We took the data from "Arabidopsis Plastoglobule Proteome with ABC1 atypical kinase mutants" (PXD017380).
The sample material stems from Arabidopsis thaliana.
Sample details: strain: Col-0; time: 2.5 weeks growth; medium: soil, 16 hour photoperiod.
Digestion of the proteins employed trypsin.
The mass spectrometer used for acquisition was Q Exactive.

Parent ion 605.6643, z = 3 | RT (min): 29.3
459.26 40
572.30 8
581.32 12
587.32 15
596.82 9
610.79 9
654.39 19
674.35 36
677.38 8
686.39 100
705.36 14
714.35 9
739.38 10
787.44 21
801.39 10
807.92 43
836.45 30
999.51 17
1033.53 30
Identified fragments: 459.26 is y5, 587.32 is y7 +GA, 674.35 is y8 +S, 787.44 is y9 +I, 1033.53 is y11 +VM[+15.9949], 581.32 is y12(2+) +K, 686.39 is y14(2+) +PL, 807.92 is y16(2+) +NE, 654.39 is y14-CH4SO(2+), 677.38 is y14-H2O(2+)
ID: SINEPLKVM[+15.9949]ISGAPASGK
Assignment confidence: 90%
Monoisotopic mass: 1813.9608 Da | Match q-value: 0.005 | Neutral mass: 1813.971 Da